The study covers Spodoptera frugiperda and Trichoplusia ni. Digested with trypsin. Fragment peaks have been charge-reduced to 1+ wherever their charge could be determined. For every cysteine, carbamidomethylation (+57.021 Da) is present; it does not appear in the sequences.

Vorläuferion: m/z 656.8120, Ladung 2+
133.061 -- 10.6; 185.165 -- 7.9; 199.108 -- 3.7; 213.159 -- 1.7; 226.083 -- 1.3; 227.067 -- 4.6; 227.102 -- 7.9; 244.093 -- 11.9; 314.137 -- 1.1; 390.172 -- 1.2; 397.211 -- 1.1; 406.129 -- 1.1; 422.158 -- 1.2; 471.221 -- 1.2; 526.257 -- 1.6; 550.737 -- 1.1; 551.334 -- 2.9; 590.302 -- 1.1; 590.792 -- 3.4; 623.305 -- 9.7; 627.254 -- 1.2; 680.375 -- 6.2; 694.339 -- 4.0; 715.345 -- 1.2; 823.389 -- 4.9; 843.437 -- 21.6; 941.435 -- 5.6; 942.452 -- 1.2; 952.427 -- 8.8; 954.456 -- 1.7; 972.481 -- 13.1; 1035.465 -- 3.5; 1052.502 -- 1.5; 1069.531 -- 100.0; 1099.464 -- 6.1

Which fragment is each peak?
[(551.334, "y4"), (680.375, "y5 +E"), (843.437, "y6 +Y"), (972.481, "y7 +E"), (1069.531, "y8 +P"), (244.093, "b2 +DQ"), (1052.502, "y8-NH3"), (590.792, "y9-NH3^2"), (226.083, "b2-H2O"), (227.067, "b2-NH3"), (199.108, "internal-PE-CO"), (227.102, "internal-PE"), (422.158, "internal-EYE")]

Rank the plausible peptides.
1. DQPEYETFRK [99%]

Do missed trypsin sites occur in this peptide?
Yes, 1: after R9.

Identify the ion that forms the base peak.
m/z 1069.531 corresponds to y8, i.e. the last 8 residues (PEYETFRK), charge 1+.